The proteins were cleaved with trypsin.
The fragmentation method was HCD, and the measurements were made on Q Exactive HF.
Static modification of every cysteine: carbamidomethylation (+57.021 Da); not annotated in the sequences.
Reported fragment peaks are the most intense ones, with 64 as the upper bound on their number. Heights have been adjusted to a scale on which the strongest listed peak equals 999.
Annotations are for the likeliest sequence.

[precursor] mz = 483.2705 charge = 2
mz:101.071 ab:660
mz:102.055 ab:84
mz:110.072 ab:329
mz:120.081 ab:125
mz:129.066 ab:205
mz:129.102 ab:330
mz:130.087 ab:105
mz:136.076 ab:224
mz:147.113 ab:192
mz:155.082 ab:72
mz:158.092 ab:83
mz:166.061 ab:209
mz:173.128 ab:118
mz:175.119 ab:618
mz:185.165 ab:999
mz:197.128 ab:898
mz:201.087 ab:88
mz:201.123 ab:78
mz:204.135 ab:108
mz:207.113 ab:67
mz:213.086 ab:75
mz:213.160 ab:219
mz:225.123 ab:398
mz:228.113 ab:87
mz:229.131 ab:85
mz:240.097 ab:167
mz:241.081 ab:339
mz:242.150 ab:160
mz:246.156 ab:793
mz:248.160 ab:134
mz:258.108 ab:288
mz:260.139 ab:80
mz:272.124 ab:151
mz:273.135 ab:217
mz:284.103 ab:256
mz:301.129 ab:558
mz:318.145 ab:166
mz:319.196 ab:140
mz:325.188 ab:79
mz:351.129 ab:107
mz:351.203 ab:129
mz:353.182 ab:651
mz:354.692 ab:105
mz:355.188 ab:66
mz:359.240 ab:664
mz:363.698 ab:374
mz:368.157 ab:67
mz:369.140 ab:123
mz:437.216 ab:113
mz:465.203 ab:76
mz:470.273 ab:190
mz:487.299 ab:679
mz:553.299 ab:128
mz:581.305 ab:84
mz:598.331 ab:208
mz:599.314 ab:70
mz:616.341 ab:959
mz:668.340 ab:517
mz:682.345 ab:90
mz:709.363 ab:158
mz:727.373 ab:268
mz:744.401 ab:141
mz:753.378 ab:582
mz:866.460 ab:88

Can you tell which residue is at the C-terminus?
Lysine (K)

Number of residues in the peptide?
Number of residues: 9.

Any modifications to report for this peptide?
No.

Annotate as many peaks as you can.
- y(1) +K, 147.113
- y(2) +T, 248.160
- y(3) +A, 319.196
- y(5) +AY, 553.299
- y(6) +E, 682.345
- y(7) +A, 753.378
- y(8) +I, 866.460
- b(2) +VI, 213.160
- y(1)-H2O, 129.102
- y(1)-NH3, 130.087
- a(2), 185.165
- immonium E, 102.055
- immonium Y, 136.076

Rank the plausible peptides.
VIAEAYATK
Probability correct: 99%

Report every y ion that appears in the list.
y1, y2, y3, y5, y6, y7 and y8.

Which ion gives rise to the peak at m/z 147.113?
Assignment for m/z 147.113: y(1), i.e. the last residue (K), charge 1+.

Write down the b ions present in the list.
b2.

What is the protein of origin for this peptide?
Tetratricopeptide repeat protein 7B (TTC7B, Q86TV6), residues 140 to 148.